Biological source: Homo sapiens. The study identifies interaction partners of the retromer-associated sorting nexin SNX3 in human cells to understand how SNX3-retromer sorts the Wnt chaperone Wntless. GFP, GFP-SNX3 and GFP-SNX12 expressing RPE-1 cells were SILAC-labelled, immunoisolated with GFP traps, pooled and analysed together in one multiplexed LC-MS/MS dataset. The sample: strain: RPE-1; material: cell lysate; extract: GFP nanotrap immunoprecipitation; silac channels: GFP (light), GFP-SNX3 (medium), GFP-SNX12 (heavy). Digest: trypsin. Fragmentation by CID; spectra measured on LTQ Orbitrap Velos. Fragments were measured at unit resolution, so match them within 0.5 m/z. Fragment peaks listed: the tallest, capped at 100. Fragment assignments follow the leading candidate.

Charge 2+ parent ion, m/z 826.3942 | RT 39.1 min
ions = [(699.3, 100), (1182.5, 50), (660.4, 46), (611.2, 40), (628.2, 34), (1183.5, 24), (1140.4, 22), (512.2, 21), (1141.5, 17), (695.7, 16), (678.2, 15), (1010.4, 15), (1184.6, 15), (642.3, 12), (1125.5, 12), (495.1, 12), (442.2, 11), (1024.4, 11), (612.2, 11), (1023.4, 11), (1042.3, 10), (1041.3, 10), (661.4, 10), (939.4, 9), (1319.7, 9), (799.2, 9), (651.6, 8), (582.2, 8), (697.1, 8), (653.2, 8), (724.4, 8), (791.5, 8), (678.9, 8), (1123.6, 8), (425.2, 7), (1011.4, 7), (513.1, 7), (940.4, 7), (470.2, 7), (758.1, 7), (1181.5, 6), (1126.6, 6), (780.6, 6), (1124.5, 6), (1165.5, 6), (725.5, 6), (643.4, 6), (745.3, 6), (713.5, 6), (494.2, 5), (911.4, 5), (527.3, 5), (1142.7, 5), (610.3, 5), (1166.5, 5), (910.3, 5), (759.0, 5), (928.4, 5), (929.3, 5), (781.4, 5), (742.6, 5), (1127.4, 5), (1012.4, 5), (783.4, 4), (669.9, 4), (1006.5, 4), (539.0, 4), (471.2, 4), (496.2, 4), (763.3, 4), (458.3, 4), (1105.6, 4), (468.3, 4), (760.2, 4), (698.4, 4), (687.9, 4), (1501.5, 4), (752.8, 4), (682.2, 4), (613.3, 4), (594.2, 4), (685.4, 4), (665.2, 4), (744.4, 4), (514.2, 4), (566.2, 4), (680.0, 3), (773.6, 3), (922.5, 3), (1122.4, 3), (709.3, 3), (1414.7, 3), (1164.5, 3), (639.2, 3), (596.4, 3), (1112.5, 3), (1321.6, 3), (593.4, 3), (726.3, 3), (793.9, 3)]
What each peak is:
512.2	y4+
611.2	y5+ +V
724.4	y6+ +I
939.4	y8+ +NT
1010.4	y9+ +A
1125.5	y10+ +D
1182.5	y11+ +G
1319.7	y12+ +H
660.4	y12++
695.7	y13++ +A
470.2	b4+
527.3	b5+ +G
642.3	b6+ +D
928.4	b9+ +ANT
1041.3	b10+ +I
1140.4	b11+ +V
1414.7	b13+ +C(cam)N
1501.5	b14+ +S
494.2	y4-H2O+
495.1	y4-NH3+
594.2	y5-NH3+
922.5	y8-NH3+
1164.5	y11-H2O+
1165.5	y11-NH3+
910.3	b9-H2O+
1023.4	b10-H2O+
1024.4	b10-NH3+
1122.4	b11-H2O+
442.2	a4+
1112.5	a11+
496.2	y4-NH3+ isotope
513.1	y4+ isotope
612.2	y5+ isotope
643.4	b6+ isotope
940.4	y8+ isotope
1011.4	y9+ isotope
1126.6	y10+ isotope
1141.5	b11+ isotope
1166.5	y11-NH3+ isotope
1183.5	y11+ isotope
Best match: FNAHGDANTIVC(cam)NSK(+4) 0.99
Modifications: carbamidomethylation on C12 and a SILAC label on K15; Chemical formula: C68H102[2H]4N22O24S; Mass error: +1.0 ppm; Intensity explained: 51%; Backbone bonds with an ion: 11 of 14; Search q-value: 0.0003; Neutral mass: 1650.774 Da; Order not shown by the fragments: F1-N2, N8-T9, C12-N13